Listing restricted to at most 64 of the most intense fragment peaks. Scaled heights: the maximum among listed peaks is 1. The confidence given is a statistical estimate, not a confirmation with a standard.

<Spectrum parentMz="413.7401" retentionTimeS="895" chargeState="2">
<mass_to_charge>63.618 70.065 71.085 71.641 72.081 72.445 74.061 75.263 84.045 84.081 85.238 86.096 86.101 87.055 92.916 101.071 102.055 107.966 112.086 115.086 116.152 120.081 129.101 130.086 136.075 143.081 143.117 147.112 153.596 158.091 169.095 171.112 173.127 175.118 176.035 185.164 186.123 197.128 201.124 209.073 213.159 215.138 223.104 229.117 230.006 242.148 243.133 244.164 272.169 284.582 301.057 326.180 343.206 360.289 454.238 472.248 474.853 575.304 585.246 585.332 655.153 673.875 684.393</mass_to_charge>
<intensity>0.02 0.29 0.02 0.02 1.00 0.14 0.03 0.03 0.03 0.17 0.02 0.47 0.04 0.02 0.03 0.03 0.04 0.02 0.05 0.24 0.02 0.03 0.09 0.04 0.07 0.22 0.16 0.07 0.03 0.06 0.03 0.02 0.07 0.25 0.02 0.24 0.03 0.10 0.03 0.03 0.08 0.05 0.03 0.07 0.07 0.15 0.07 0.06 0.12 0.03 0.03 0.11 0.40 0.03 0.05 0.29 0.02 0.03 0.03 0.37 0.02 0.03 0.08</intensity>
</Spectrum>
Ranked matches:
1. AAVIEPAR, 99%
Modified residues: none | Explained intensity: 73% | Bond coverage: 5 of 7 | Protein: Putative transmembrane signal transduction receptor and sigma-54 dependent response regulator (NITMOv2_0792, A0A0K2G9E2) | Position in protein: 438-445 | Organism: Nitrospira moscoviensis | Neutral mass: 825.466 Da | Order not shown by the fragments: P6-A7
Peak assignments: {"70.065": "immonium P", "72.081": "immonium V", "84.045": "immonium E-H2O", "86.096": "immonium L/I", "102.055": "immonium E", "112.086": "immonium R-NH3", "115.086": "a2", "143.081": "b2", "143.117": "internal AV-CO", "158.091": "y1-NH3", "169.095": "internal PA", "171.112": "internal AV", "175.118": "y1", "185.164": "internal VI-CO", "213.159": "internal VI", "215.138": "internal IE-CO", "242.148": "b3", "243.133": "internal IE", "326.180": "y3-NH3", "343.206": "y3", "454.238": "y4-H2O", "472.248": "y4", "585.332": "y5", "684.393": "y6"}

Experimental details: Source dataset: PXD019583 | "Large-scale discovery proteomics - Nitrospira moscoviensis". The origin of the sample is Nitrospira moscoviensis. Experimental condition: run type: fraction series; strain: M-1; genome: NZ_CP011801.1; material: cells; medium: NOB mineral salts medium with nitrite; setting: membrane bioreactor, steady state; extract: soluble protein fraction, high pH reversed-phase fractionated; fraction: high pH fraction 1. The enzyme used for digestion was trypsin. MS/MS acquired on Q Exactive.